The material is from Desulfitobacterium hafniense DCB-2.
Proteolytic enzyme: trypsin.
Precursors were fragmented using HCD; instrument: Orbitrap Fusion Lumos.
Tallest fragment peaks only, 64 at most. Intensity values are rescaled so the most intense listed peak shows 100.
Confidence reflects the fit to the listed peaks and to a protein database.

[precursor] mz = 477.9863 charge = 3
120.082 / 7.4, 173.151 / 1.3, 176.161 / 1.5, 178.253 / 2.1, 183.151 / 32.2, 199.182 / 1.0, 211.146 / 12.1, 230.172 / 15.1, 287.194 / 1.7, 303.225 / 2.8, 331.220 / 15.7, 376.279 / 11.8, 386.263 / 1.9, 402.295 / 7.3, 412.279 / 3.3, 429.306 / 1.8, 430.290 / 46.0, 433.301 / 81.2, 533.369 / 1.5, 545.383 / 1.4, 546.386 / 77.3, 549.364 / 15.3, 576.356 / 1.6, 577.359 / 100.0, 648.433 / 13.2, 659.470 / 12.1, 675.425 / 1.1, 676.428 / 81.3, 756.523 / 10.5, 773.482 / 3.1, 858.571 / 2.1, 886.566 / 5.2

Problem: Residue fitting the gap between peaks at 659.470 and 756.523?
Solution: Here the gap is 97.053, a match for proline (P) with its residue mass of 97.053.

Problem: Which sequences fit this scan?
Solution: (tmt)-TVFVPIIGK(tmt)
Reliability: 99%

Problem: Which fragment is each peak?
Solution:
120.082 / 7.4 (imm. F), 173.151 / 1.3 (unassigned), 176.161 / 1.5 (unassigned), 178.253 / 2.1 (unassigned), 183.151 / 32.2 (int(PI-CO)), 199.182 / 1.0 (unassigned), 211.146 / 12.1 (int(PI)), 230.172 / 15.1 (intact tag), 287.194 / 1.7 (unassigned), 303.225 / 2.8 (a1), 331.220 / 15.7 (b1), 376.279 / 11.8 (y1), 386.263 / 1.9 (unassigned), 402.295 / 7.3 (a2), 412.279 / 3.3 (b2-H2O), 429.306 / 1.8 (unassigned), 430.290 / 46.0 (b2), 433.301 / 81.2 (y2), 533.369 / 1.5 (unassigned), 545.383 / 1.4 (unassigned), 546.386 / 77.3 (y3), 549.364 / 15.3 (a3), 576.356 / 1.6 (unassigned), 577.359 / 100.0 (b3), 648.433 / 13.2 (a4), 659.470 / 12.1 (y4), 675.425 / 1.1 (unassigned), 676.428 / 81.3 (b4), 756.523 / 10.5 (y5), 773.482 / 3.1 (b5), 858.571 / 2.1 (a6), 886.566 / 5.2 (b6)

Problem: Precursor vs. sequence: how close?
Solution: Theory gives m/z 477.9828; the error is then +7.3 ppm.

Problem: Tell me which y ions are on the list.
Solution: y1, y2, y3, y4 and y5.